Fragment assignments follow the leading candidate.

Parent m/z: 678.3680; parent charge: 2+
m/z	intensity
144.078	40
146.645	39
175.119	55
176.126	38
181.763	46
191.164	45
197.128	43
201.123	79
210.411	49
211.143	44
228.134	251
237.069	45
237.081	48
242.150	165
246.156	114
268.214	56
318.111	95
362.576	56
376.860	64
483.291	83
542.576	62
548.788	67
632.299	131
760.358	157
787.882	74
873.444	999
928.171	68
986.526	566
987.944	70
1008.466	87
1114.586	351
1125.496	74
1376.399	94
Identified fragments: 175.12 (y1 +R), 246.16 (y2 +A), 632.30 (y5 +EQE), 760.36 (y6 +Q), 873.44 (y7 +L), 986.53 (y8 +L), 1114.59 (y9 +Q), 242.15 (b3 +AAV), 483.29 (b5 +QL), 548.79 (y9-H2O++), 228.13 (VQ internal)
Putative IDs:
1) AAVQLLQEQEAR, confident
Mods: none
Molecular formula: C57H98N18O20
Precursor mass error: +0.7 ppm
Matched intensity: 69%
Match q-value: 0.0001
Source protein: Rho guanine nucleotide exchange factor 40 (Arhgef40, Q3UPH7)
Position in protein: 1236-1247
Species: Mus musculus
Measured neutral mass: 1354.721 Da
Residues whose order the peaks leave open: A1-V3, E8-E10

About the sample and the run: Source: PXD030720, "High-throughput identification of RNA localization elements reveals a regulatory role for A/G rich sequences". Source species: Mus musculus. Desthiobiotinylated in vitro transcribed RNA probes on streptavidin beads incubated with differentiated CAD or N2a cell lysate; eluates TCA-precipitated, microwave-assisted trypsin digestion; nanoAcquity UPLC with Q Exactive, HCD; MaxQuant label-free. Sample conditions: material: RNA pull-down eluate from differentiated neuronal cell lysate; extract: desthiobiotinylated RNA affinity purification. The sample was digested using trypsin. The mass spectrometer used for acquisition was Q Exactive HF. The peak lists were processed by MaxQuant, which moves fragments of known charge to their 1+ m/z.